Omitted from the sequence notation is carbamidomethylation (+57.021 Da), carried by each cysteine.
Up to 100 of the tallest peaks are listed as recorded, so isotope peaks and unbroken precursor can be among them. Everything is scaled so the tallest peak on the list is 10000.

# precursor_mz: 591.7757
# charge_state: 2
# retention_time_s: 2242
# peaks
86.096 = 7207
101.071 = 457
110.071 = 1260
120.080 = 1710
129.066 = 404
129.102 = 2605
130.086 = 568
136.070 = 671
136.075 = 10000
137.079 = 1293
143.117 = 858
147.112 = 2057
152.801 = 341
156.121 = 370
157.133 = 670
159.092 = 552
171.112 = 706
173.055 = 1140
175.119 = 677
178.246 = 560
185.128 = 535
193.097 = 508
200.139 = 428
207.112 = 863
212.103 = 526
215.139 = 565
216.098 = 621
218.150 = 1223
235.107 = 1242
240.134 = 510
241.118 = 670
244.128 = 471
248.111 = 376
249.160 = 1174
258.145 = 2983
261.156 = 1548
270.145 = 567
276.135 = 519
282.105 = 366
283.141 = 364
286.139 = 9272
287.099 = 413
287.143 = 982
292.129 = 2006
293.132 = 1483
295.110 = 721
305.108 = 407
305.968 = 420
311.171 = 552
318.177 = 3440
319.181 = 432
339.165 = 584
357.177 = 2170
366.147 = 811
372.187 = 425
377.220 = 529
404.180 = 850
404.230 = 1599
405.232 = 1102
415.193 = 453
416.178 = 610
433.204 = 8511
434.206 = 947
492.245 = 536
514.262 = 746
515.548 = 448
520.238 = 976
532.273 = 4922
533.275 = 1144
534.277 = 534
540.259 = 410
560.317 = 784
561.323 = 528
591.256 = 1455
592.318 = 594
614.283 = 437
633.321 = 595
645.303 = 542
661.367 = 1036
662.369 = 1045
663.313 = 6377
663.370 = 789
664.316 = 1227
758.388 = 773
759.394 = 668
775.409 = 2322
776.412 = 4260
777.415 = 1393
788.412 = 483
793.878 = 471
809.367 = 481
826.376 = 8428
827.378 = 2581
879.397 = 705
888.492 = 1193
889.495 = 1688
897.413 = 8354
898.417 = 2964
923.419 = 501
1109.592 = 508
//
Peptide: DGLAYMVDGNK (99%)
Modifications: none | Precursor mass error: -1.5 ppm | Bonds covered: 9 of 10 | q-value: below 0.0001 | Residues whose order the peaks leave open: D1-G2
Ion assignments: 147.112 is y1 | 261.156 is y2 | 318.177 is y3 | 433.204 is y4 | 532.273 is y5 | 663.313 is y6 | 826.376 is y7 | 897.413 is y8 | 173.055 is b2 | 286.139 is b3 | 357.177 is b4 | 520.238 is b5 | 129.102 is y1-H2O | 130.086 is y1-NH3 | 244.128 is y2-NH3 | 415.193 is y4-H2O | 416.178 is y4-NH3 | 514.262 is y5-H2O | 645.303 is y6-H2O | 879.397 is y8-H2O | 339.165 is b4-H2O | 258.145 is a3 | 492.245 is a5 | 143.117 is int(GL-CO) | 157.133 is int(LA-CO) | 171.112 is int(GL) | 185.128 is int(LA) | 207.112 is int(AY-CO) | 235.107 is int(AY) | 287.099 is int(DGN) | 295.110 is int(YM) | 366.147 is int(AYM) | 86.096 is immonium L/I | 136.075 is immonium Y | 137.079 is immonium Y isotope | 287.143 is b3 isotope | 319.181 is y3 isotope | 434.206 is y4 isotope | 533.275 is y5 isotope | 534.277 is y5 2nd isotope | 664.316 is y6 isotope | 827.378 is y7 isotope | 898.417 is y8 isotope
Likely co-fragmented peptide: AGYLNTGVWAK (2+), giving 129.066 is b2 | 218.150 is y2 | 292.129 is b3 | 404.230 is y3 | 560.317 is y5 | 661.367 is y6 | 775.409 is y7 | 888.492 is y8

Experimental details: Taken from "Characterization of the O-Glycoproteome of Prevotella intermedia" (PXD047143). Sample origin: Prevotella intermedia ATCC 25611 = DSM 20706. The sample: strain: ATCC 25611. Protein digestion was performed with trypsin. Instrument used: Orbitrap Fusion Lumos.